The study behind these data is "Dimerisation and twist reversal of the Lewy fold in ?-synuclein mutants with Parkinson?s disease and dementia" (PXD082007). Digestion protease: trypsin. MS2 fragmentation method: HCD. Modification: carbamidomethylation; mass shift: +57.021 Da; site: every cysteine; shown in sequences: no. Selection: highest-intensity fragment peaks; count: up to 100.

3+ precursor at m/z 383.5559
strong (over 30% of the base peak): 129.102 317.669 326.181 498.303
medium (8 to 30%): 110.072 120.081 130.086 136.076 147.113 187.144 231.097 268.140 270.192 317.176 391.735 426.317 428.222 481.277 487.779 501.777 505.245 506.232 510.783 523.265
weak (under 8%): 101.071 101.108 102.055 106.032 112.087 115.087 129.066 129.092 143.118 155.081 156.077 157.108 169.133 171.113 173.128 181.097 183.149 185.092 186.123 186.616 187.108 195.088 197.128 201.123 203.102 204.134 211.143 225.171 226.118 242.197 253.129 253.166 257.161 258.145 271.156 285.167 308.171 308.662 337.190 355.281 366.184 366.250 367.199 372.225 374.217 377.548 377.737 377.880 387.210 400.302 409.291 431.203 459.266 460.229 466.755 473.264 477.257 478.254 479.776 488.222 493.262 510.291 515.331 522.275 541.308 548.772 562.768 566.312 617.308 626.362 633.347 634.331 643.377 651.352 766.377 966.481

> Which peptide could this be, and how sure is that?
RLLDQRYGK, probability 0.99

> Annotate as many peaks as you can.
101.071 = imm(Q), 101.108 = imm(K), 112.087 = imm(R-NH3), 129.102 = y1-H2O, 130.086 = y1-NH3, 136.076 = imm(Y), 147.113 = y1, 186.123 = y2-H2O, 187.108 = y2-NH3, 204.134 = y2, 242.197 = a2, 253.166 = b2-NH3, 270.192 = b2, 285.167 = int QR, 317.669 = y5-NH3++, 326.181 = y5++, 355.281 = a3, 366.250 = b3-NH3, 367.199 = y3, 377.548 = precursor-H2O+++, 377.880 = precursor-NH3+++, 391.735 = b6++, 473.264 = b7++, 481.277 = b4-NH3, 487.779 = y8-H2O++, 493.262 = b8-NH3++, 498.303 = b4, 501.777 = b8++, 626.362 = b5, 634.331 = y5-NH3, 651.352 = y5, 766.377 = y6

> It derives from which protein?
E3 ubiquitin-protein ligase RNF14 (RNF14, Q9UBS8), residues 373 to 381.

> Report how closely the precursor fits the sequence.
The theoretical m/z is 383.5560, which gives an error of -0.3 ppm.